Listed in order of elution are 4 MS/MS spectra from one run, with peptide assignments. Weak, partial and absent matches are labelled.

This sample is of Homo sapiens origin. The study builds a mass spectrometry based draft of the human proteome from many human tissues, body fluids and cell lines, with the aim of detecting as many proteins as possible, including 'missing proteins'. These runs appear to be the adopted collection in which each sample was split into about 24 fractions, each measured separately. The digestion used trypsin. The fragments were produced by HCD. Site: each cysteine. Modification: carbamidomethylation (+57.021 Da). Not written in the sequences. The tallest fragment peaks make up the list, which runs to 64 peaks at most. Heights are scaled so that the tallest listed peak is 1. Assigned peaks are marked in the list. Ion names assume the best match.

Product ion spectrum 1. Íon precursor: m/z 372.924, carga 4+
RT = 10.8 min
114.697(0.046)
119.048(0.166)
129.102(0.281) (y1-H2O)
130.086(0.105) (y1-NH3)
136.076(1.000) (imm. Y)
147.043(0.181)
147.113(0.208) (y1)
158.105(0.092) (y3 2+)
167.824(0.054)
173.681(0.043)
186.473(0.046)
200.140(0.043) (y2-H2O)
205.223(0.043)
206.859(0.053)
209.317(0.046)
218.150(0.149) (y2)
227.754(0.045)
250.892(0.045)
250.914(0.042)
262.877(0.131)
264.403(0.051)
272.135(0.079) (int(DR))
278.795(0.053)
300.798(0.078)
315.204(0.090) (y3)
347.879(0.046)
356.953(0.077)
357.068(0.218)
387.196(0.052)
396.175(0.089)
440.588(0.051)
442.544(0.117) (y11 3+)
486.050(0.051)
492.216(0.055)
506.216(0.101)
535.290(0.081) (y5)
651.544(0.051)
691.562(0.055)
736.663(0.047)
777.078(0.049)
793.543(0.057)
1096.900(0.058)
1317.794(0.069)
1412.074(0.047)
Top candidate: YDREM[+15.9949]KDYGPAK
ID confidence: probable
Competing matches: nothing close
Modifications: oxidation on M5
Calculated monoisotopic mass: 1487.6715 Da
Intensity explained: 49%
Backbone bonds with an ion: 5 of 11

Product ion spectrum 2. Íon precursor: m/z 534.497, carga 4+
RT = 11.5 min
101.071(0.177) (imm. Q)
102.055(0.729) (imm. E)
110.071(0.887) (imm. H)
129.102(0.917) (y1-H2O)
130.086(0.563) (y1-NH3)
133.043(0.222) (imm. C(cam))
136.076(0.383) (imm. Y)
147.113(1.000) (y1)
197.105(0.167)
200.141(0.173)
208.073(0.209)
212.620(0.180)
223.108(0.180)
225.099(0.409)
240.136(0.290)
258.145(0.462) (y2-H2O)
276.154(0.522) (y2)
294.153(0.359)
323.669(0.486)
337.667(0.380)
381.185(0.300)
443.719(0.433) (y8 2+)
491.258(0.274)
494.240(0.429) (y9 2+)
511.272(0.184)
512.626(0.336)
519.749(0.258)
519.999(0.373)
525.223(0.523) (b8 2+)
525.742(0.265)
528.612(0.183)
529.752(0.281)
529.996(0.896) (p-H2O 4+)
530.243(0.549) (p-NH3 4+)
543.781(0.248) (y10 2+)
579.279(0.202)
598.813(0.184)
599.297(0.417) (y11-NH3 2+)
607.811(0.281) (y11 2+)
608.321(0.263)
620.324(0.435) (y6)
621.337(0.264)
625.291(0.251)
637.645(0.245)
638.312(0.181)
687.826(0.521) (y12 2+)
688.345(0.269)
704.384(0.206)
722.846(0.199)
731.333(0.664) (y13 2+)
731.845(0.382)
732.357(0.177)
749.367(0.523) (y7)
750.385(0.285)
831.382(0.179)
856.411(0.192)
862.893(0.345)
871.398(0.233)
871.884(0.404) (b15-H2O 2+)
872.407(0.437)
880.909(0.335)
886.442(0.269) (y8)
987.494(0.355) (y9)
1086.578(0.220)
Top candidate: [+43.0058]-SHRSYSCQVTHEGSTVEK
ID confidence: confident
Competing matches: nothing close
Modifications: carbamylation on the N-terminus
Calculated monoisotopic mass: 2133.9498 Da
Intensity explained: 55%
Backbone bonds with an ion: 10 of 17

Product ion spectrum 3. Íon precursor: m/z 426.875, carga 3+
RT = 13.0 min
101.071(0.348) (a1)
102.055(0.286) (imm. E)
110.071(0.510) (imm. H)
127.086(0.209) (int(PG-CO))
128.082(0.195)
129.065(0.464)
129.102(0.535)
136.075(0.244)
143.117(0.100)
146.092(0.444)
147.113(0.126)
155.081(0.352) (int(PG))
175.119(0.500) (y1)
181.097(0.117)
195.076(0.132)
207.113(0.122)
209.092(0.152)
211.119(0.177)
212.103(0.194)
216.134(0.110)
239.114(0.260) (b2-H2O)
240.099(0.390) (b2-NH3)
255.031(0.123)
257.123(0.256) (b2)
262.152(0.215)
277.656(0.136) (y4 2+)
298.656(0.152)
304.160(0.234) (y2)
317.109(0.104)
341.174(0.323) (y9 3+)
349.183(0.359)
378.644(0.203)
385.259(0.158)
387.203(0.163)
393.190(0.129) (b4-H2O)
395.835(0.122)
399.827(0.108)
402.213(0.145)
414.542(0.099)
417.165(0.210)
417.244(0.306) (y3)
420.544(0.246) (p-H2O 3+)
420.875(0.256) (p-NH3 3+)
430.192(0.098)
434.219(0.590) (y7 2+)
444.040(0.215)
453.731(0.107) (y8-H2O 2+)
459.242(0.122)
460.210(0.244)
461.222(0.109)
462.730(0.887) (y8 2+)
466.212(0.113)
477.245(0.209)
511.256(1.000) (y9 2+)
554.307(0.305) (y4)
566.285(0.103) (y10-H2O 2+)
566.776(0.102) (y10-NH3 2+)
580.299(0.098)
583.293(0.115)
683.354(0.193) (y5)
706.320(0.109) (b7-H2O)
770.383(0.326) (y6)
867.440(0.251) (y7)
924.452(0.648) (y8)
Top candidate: QQPGPSEHIER picked at isotope +1
ID confidence: probable
Competing matches: nothing close
Modifications: none
Calculated monoisotopic mass: 1276.6160 Da
Intensity explained: 59%
Backbone bonds with an ion: 9 of 10

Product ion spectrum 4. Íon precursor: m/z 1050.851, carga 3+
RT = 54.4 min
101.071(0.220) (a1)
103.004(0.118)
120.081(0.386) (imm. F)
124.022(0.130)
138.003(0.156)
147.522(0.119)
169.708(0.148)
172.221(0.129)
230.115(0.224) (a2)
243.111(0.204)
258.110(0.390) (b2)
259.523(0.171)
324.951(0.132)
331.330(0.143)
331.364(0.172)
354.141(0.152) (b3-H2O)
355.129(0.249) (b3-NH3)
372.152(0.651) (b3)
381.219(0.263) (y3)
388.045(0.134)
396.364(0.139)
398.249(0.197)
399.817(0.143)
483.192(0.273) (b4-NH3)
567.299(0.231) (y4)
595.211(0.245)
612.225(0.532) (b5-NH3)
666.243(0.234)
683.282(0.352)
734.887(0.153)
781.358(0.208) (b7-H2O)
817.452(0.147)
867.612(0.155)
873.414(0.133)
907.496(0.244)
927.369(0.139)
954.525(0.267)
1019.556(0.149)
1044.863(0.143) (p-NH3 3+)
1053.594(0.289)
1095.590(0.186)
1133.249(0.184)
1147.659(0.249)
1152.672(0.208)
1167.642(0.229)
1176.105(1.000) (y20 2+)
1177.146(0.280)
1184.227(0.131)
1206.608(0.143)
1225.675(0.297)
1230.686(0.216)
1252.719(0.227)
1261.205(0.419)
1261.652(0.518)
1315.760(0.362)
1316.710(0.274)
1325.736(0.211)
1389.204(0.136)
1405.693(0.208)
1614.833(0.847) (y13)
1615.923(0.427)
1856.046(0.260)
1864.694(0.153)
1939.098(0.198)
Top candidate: QENQEAVGGFFSQIGELYVVHHLWAYK picked at isotope +1
ID confidence: possible
Competing matches: nothing close